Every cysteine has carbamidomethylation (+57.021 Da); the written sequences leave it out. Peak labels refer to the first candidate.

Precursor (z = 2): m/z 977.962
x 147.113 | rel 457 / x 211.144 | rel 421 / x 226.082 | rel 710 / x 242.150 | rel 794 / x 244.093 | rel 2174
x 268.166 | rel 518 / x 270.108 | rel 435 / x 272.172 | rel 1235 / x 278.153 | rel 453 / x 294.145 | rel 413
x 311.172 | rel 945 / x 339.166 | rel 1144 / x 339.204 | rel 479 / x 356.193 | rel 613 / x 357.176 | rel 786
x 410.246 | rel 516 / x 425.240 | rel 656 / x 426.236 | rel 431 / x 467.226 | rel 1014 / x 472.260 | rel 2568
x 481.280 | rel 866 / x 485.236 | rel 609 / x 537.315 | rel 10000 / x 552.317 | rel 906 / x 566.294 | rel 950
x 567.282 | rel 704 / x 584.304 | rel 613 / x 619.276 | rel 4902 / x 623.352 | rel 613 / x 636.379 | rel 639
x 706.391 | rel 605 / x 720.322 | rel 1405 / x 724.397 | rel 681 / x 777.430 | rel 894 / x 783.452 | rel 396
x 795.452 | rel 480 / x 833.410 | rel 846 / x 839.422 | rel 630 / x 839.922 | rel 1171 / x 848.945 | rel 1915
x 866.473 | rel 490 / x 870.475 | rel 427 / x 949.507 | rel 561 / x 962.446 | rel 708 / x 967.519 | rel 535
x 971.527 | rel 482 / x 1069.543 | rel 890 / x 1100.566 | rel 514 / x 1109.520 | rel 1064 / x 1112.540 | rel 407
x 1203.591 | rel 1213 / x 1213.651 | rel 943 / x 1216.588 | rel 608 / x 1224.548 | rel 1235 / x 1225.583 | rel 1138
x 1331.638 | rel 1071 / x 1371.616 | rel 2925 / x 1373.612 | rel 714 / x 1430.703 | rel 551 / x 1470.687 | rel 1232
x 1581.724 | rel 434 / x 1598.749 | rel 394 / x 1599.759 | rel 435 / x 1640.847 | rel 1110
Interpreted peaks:
147.11,y_1
278.15,y_2
619.28,y_5
720.32,y_6
833.41,y_7
962.45,y_8
1109.52,y_9
1224.55,y_10
1371.62,y_11
1470.69,y_12
1598.75,y_13
244.09,b_2
357.18,b_3
485.24,b_4
584.30,b_5
1581.72,y_13-17
226.08,b_2-18
339.17,b_3-18
467.23,b_4-18
566.29,b_5-18
567.28,b_5-17
356.19,internal NIQ
1599.76,y_13 isotope
Ranked matches: {"ENIQVFDFELTPEDMK": "high, 99%"}
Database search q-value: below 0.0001 | Observed mass: 1953.909 Da

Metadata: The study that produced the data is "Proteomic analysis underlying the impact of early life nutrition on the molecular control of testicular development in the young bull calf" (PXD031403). This one is from Bos taurus. Recorded for this sample: material: testes parenchyma. The peptides result from digestion with trypsin. The peptide ions were fragmented by HCD; the mass spectrometer was Q Exactive.